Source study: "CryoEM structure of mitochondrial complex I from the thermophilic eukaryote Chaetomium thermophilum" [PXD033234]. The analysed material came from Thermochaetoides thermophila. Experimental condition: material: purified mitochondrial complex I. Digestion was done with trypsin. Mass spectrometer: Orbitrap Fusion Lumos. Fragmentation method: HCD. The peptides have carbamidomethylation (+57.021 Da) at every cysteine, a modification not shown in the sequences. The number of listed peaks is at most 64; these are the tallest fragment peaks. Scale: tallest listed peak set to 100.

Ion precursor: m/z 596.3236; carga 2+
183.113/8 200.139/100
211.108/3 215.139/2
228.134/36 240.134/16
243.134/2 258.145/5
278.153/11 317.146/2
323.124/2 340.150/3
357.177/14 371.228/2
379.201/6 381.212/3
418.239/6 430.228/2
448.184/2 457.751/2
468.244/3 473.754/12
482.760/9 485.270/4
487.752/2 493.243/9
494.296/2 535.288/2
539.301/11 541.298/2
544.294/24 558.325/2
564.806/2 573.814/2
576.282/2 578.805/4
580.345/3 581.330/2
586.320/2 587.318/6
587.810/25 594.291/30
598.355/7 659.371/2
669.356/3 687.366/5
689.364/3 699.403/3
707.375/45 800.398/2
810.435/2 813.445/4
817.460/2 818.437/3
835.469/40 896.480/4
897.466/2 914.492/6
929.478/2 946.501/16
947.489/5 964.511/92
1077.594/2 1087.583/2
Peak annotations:
y2 278.153
y3 379.201
y4 493.243
y5 594.291
y6 707.375
y7 835.469
y7++ 418.239
y8 964.511
y8++ 482.760
y9 1077.594
y9++ 539.301
b2 228.134
b3 357.177
b4 485.270
b5 598.355
b6 699.403
b7 813.445
b8 914.492
b8++ 457.751
y5-H2O 576.282
y6-H2O 689.364
y7-H2O 817.460
y7-NH3 818.437
y8-H2O 946.501
y8-NH3 947.489
y8-H2O++ 473.754
b2-NH3 211.108
b3-NH3 340.150
b4-NH3 468.244
b5-H2O 580.345
b5-NH3 581.330
b8-H2O 896.480
b8-NH3 897.466
a2 200.139
parent-H2O++ 587.318
parent-NH3++ 587.810
internal-IT 215.139
internal-EK-H2O 240.134
internal-IE 243.134
internal-EK 258.145
internal-TNT 317.146
internal-IEK 371.228
internal-ITNT 430.228
internal-TNTM 448.184
Likeliest peptide: NIEKITNTMK
Chance of being right: 99%
Mods: none
Elemental formula: C50H90N14O17S
Error: -0.2 ppm
Intensity explained: 88%
Bonds covered: 8 of 9
Protein: ATP synthase subunit gamma (CTHT_0057740, G0SCM3)
Location: 42-51
Species: Chaetomium thermophilum